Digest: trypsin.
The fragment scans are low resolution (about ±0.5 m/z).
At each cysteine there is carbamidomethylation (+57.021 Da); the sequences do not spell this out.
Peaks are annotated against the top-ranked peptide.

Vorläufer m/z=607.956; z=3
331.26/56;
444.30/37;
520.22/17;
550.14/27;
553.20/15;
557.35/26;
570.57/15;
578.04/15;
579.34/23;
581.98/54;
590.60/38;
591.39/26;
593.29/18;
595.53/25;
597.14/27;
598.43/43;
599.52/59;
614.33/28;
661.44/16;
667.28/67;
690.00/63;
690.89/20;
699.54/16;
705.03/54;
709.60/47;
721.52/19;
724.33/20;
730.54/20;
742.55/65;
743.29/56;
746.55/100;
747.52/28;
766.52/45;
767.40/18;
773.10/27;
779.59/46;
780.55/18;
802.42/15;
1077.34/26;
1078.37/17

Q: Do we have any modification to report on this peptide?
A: No, none to report.

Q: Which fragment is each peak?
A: 331.26 (y3+ +PSK); 444.30 (y4+ +I); 557.35 (y5+ +I); 614.33 (y6+ +G); 802.42 (y8+ +GM); 595.53 (y11++ +EEE); 1077.34 (b10+); 690.00 (b13++ +MGI); 746.55 (b14++ +I); 1078.37 (b10+ 13C)

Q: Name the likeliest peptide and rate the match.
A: YVTPDGEEEGMGIIPSK (prob. 0.99)

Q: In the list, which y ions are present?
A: y3, y4, y5, y6, y8 and y11.

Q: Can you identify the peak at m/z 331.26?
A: The peak at m/z 331.26 comes from y3+, that is, the last 3 residues (PSK), charge 1+.

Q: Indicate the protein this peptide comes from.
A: Disks large-like protein 1 (A0A8W8IR75), residues 591 to 607 (other genes whose proteins hold it: 3).